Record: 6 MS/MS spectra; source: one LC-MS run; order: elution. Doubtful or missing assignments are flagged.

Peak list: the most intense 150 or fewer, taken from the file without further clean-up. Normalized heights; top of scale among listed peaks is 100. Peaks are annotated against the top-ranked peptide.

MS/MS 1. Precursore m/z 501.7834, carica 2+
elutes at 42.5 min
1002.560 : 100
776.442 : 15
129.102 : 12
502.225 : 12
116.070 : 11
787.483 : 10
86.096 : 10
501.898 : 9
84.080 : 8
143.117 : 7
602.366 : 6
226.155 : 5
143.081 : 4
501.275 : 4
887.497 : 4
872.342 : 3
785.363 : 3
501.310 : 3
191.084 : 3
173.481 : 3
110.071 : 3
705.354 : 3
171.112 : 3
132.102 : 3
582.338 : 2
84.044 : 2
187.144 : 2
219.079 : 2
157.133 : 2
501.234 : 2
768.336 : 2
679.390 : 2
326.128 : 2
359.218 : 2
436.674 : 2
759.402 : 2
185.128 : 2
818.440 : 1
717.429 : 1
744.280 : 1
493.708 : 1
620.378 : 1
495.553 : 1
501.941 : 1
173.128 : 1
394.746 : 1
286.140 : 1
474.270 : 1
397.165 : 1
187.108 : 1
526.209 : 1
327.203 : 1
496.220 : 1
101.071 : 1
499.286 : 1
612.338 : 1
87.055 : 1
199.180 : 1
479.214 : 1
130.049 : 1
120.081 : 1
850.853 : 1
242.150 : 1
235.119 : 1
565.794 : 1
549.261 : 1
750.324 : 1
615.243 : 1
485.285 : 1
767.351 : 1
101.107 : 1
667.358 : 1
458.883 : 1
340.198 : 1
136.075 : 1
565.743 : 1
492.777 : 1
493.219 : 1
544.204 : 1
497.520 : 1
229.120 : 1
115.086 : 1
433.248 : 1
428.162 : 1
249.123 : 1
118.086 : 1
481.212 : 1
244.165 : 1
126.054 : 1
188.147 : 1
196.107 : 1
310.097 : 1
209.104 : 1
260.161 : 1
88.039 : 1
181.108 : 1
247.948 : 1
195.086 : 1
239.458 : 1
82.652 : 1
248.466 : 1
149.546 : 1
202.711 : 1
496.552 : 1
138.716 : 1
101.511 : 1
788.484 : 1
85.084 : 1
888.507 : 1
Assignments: 84.08 [imm(K-NH3)]; 85.08 [imm(K-NH3) isotope]; 86.10 [imm(L/I)]; 88.04 [imm(D)]; 101.11 [imm(K)]; 116.07 [y1+]; 120.08 [imm(F)]; 143.12 [a2+]; 171.11 [b2+]; 226.16 [y2-H2O+]; 244.17 [y2+]; 286.14 [b3+]; 359.22 [y6++]; 474.27 [y4-H2O+]; 492.78 [precursor-H2O++]; 602.37 [y5-H2O+]; 612.34 [b6+]; 620.38 [y5+]; 717.43 [y6+]; 759.40 [b7+]; 887.50 [b8+]; 888.51 [b8+ isotope]; 1002.56 [precursor+]
Leading candidate: GLDPKTFKP
Conf.: leaning

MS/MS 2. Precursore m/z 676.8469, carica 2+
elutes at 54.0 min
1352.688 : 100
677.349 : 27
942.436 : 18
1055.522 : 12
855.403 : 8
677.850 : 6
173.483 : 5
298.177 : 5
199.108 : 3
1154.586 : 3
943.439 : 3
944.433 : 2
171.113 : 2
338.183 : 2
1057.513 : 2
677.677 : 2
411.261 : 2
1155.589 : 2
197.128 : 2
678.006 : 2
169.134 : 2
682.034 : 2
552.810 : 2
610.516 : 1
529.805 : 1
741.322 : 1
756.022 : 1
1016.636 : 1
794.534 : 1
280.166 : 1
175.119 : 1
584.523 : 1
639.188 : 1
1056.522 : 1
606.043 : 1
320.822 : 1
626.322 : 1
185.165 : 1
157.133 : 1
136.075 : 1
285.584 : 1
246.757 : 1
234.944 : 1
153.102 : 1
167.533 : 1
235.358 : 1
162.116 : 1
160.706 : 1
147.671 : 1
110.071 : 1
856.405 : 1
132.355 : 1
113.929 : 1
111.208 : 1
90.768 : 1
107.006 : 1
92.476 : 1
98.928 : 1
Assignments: -
Leading candidate: unidentified

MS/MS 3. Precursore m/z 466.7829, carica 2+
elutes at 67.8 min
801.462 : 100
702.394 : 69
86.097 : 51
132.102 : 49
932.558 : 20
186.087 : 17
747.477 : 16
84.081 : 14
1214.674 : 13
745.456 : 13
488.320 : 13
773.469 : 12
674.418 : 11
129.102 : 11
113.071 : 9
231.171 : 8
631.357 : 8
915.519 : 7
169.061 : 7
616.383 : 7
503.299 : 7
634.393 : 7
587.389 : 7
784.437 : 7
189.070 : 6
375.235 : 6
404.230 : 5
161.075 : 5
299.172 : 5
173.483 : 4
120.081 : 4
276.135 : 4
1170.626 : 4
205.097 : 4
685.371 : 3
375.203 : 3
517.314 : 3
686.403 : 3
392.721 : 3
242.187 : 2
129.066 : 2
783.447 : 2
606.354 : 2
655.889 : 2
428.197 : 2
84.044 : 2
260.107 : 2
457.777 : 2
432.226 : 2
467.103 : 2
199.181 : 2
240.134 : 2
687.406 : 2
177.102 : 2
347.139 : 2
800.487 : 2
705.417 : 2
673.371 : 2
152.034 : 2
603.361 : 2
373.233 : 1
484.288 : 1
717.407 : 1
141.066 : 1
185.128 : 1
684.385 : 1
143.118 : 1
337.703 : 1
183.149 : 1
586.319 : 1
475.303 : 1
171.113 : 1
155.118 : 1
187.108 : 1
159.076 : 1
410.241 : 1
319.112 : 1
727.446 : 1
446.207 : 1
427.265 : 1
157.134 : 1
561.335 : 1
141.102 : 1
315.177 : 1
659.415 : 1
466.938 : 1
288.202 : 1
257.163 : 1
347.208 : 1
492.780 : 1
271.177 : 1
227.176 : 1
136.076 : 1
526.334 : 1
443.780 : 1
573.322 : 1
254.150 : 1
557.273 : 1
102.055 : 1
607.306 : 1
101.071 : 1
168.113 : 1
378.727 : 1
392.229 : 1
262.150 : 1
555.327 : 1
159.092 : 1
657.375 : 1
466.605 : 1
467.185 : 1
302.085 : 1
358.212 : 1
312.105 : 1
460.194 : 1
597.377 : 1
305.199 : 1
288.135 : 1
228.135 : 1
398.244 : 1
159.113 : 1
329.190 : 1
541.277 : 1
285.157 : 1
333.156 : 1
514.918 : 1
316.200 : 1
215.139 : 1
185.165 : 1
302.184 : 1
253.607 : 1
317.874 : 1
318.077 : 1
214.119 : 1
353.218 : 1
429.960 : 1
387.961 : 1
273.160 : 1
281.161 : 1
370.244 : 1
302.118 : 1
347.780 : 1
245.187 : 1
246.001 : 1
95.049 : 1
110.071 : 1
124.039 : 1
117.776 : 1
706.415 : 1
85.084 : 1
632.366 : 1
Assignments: 84.04 [imm(Q-NH3)]; 84.08 [imm(K-NH3)]; 85.08 [imm(K-NH3) isotope]; 86.10 [imm(L/I)]; 101.07 [imm(Q)]; 120.08 [imm(F)]; 132.10 [y1+]; 143.12 [AV-CO internal]; 169.06 [b2-NH3+]; 171.11 [AV internal]; 177.10 [GF-CO internal]; 186.09 [b2+]; 205.10 [GF internal]; 231.17 [y2+]; 242.19 [LK internal]; 271.18 [a3+]; 276.14 [GFA internal]; 281.16 [b3-H2O+]; 299.17 [b3+]; 370.24 [QLK internal]; 375.20 [GFAV internal]; 392.23 [b8-H2O++]; 392.72 [b8-NH3++]; 404.23 [KGFA internal]; 410.24 [b4-NH3+]; 427.27 [b4+]; 457.78 [precursor-H2O++]; 484.29 [b5+]; 603.36 [a6+]; 631.36 [b6+]; 634.39 [y6+]; 684.39 [b7-H2O+]; 685.37 [b7-NH3+]; 702.39 [b7+]; 747.48 [y7+]; 773.47 [a8+]; 783.45 [b8-H2O+]; 784.44 [b8-NH3+]; 801.46 [b8+]; 932.56 [precursor+]
Leading candidate: GQLKGFAVL
Conf.: confident
Likely interfering peptide: GMASVISRL (2+), giving 189.07 [b2+]; 260.11 [b3+]; 288.20 [y2+]; 347.14 [b4+]; 375.24 [y3+]; 446.21 [b5+]; 488.32 [y4+]; 587.39 [y5+]; 674.42 [y6+]; 745.46 [y7+]

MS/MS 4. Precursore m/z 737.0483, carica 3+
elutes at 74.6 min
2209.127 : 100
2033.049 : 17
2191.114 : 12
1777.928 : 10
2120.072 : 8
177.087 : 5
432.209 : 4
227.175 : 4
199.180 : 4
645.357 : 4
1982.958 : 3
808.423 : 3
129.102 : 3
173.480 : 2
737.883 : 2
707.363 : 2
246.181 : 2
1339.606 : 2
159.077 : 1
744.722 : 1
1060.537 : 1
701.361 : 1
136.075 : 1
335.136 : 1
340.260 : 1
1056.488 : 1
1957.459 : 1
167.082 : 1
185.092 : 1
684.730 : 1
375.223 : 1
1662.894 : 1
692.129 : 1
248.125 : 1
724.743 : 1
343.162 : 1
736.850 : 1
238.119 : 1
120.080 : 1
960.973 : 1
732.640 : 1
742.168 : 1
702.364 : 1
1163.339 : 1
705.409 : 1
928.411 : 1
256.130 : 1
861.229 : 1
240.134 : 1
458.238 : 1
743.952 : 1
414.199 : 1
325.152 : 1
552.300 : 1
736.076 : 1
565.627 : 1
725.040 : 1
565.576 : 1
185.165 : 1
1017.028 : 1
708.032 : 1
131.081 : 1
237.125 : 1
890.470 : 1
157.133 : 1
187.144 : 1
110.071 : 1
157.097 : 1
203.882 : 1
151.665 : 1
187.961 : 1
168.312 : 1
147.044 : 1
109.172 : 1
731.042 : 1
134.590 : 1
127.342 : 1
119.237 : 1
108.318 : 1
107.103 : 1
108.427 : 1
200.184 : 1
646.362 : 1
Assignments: -
Leading candidate: no confident match

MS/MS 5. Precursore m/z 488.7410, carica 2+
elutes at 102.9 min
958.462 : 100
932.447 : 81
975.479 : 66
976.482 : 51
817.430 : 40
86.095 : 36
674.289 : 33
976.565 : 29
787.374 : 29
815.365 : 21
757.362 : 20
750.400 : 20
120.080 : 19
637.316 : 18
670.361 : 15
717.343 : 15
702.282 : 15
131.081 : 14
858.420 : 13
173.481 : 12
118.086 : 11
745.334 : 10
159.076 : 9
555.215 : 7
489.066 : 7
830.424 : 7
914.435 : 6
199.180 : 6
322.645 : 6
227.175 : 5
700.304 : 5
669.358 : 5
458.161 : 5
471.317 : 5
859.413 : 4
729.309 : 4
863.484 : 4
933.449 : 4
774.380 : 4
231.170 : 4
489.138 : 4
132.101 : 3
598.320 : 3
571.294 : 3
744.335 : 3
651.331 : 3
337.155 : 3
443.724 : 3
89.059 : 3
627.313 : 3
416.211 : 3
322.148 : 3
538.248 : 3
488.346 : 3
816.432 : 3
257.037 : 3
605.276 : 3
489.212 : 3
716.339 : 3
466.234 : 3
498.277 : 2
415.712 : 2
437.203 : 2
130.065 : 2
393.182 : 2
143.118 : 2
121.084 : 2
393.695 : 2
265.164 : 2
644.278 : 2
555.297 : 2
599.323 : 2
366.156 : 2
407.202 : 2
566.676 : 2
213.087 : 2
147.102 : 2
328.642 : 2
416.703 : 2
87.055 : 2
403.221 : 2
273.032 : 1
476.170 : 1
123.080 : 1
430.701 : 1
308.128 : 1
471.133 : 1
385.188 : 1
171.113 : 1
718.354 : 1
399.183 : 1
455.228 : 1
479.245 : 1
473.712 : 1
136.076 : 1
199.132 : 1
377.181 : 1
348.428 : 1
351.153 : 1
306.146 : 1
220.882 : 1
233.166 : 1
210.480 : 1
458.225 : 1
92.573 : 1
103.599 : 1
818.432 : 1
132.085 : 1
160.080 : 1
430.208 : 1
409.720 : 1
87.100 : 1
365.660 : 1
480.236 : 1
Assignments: -
Leading candidate: unknown

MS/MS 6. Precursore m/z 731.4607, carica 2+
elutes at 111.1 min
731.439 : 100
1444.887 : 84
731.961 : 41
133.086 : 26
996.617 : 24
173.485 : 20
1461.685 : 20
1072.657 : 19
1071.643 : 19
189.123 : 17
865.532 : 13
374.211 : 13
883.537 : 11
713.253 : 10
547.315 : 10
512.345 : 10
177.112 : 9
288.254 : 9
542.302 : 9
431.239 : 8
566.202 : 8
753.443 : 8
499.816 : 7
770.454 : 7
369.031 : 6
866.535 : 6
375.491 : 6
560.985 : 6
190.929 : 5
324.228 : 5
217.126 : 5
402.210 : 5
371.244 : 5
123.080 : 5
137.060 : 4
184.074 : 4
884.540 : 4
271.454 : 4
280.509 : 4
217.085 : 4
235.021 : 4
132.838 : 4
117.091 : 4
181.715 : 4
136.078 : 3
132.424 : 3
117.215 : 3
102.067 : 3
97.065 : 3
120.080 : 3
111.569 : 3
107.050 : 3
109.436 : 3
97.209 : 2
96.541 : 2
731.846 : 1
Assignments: -
Leading candidate: no peptide assigned

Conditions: The sample comes from Homo sapiens. The sample: run type: fraction series; strain: SK-N-MC expressing HLA-A*02:01; material: cells; health: Ewing sarcoma; treatment: untreated; extract: HLA class I peptides (bb7.2 immunoprecipitation); fraction: 6. The peptides were analyzed without enzymatic digestion. Measured on Orbitrap Fusion.